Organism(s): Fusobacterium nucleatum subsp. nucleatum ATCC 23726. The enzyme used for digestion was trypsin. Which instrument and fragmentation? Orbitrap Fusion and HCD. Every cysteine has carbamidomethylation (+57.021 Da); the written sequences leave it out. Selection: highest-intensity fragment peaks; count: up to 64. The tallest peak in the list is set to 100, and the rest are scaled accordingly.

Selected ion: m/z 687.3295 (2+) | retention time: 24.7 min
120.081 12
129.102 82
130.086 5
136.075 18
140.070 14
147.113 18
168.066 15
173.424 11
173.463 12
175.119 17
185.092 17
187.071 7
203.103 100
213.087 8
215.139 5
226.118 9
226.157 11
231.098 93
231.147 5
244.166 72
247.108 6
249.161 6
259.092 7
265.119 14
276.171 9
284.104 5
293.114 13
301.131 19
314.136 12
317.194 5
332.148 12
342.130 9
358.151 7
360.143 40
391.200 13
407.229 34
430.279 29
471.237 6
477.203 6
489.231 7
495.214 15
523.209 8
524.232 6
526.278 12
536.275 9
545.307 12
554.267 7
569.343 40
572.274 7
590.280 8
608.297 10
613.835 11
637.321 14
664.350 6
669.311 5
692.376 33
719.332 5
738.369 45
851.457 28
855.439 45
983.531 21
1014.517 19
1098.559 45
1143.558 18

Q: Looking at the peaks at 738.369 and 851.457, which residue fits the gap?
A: Gap of 113.088 observed, consistent with residue mass 113.084 for leucine or isoleucine (L/I).

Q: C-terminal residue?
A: The residue is lysine (K).

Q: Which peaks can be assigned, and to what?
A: 203.103 = a2, 231.098 = b2, 129.102 = y1-H2O, 244.166 = y2, 738.369 = y6, 360.143 = b3, 407.229 = y3, 851.457 = y7, 1014.517 = y8, 147.113 = y1, 1143.558 = y9, 136.075 = immonium Y, 495.214 = a4, 637.321 = y5, 265.119 = internal EY-CO, 293.114 = internal EY, 332.148 = a3, 226.157 = y2-H2O, 536.275 = y4, 342.130 = b3-H2O, 523.209 = b4, 213.087 = b2-H2O, 572.274 = y9^2, 259.092 = internal EE, 215.139 = internal IT, 130.086 = y1-NH3, 719.332 = b6-H2O

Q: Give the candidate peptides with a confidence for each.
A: TEEYITTEYPK
Estimated confidence: 99%
Likely co-fragmented peptide: FKDKYFDIAAR, charge 2, m/z 687.36; its peaks: 175.119 = y1, 276.171 = b2, 317.194 = y3, 391.200 = b3, 430.279 = y4, 545.307 = y5, 692.376 = y6, 855.439 = y7, 983.531 = y8, 1098.559 = y9